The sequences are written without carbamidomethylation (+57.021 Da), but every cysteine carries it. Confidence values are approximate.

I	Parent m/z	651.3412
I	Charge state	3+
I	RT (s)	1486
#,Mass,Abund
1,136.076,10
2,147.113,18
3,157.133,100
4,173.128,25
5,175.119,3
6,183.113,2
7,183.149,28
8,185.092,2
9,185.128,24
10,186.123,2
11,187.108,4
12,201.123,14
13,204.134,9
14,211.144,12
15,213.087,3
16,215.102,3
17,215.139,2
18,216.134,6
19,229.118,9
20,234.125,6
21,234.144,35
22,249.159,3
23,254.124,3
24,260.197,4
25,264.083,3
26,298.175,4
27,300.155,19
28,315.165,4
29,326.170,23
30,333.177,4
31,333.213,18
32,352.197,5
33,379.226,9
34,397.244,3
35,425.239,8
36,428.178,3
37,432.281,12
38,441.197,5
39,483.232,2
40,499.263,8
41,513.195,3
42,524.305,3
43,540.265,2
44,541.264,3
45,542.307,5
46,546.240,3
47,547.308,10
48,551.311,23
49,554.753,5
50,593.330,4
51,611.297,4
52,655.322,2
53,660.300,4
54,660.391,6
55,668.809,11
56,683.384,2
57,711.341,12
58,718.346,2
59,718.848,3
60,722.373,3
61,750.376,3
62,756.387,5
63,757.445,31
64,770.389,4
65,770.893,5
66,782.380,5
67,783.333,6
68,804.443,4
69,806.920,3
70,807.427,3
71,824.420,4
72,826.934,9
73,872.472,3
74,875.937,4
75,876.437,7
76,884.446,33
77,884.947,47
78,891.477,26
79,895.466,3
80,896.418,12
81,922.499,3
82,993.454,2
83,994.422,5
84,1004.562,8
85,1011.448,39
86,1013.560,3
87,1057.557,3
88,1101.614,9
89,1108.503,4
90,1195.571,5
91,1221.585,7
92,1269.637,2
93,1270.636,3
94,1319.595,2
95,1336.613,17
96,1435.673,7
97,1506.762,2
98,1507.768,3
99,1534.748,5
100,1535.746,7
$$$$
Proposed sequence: AIDLNRPDANDPIDVVSK, probability 99%
PTMs: none | Mass error: +0.4 ppm | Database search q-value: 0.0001 | Species: Acetivibrio thermocellus | Measured neutral mass: 1951.002 Da
Interpreted peaks:
* 147.11 = y1
* 234.14 = y2
* 333.21 = y3
* 432.28 = y4
* 547.31 = y5
* 660.39 = y6
* 757.45 = y7
* 379.23 = y7++
* 872.47 = y8
* 1057.56 = y10
* 1269.64 = y12
* 770.39 = y14++
* 826.93 = y15++
* 884.45 = y16++
* 185.13 = b2
* 300.16 = b3
* 683.38 = b6
* 895.47 = b8
* 1195.57 = b11
* 216.13 = y2-H2O
* 875.94 = y16-NH3++
* 157.13 = a2
* 326.17 = int(DPI)
* 425.24 = int(PIDV)
* 441.20 = int(DPID)
* 483.23 = int(NRPD)
* 499.26 = int(DLNR)
* 513.20 = int(PDAND)
* 524.31 = int(PIDVV)
* 770.89 = y14++ M+1
* 876.44 = y16-NH3++ M+1
* 884.95 = y16++ M+1
* 1270.64 = y12 M+1

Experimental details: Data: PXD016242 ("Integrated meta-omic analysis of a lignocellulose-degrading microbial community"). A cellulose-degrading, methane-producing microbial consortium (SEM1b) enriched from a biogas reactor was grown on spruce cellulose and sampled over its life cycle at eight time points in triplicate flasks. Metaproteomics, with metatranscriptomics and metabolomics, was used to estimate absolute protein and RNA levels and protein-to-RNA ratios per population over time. Experimental condition: organism: SEM1b microbial consortium (Ruminiclostridium thermocellum, Coprothermobacter proteolyticus, Methanothermobacter thermautotrophicus and others); material: cells from culture; medium: spruce cellulose medium; time: 13 h. Proteins were proteolysed with trypsin. The peptide ions were fragmented by HCD; the mass spectrometer was Q Exactive.